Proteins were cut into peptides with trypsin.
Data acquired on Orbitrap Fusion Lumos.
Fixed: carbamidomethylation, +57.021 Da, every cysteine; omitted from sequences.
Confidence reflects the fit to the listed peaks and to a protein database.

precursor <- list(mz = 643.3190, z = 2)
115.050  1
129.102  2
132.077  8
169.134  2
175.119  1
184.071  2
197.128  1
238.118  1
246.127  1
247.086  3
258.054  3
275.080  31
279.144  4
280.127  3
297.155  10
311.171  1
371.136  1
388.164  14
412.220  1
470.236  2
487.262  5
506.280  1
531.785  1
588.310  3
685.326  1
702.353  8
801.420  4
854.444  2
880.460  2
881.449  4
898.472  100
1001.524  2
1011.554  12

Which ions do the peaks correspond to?
y1 175.119, y4 487.262, y5 588.310, y6 702.353, y7 801.420, y8 898.472, y9 1011.554, y9^2 506.280, b2 275.080, b3 388.164, y4-NH3 470.236, y6-NH3 685.326, y8-H2O 880.460, y8-NH3 881.449, b2-NH3 258.054, b3-NH3 371.136, a2 247.086, int. PV-CO 169.134, int. PV 197.128, int. PVN 311.171, int. PVNT 412.220

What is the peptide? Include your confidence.
NCLPVNTPQSR
How sure: very strong, 99%

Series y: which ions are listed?
y1, y4, y5, y6, y7, y8 and y9.

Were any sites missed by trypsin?
No site was missed.

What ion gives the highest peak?
That peak, m/z 898.472, is y8: the last 8 residues (PVNTPQSR), charge 1+.

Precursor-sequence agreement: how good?
We calculate m/z 643.3195, so the error is -0.8 ppm.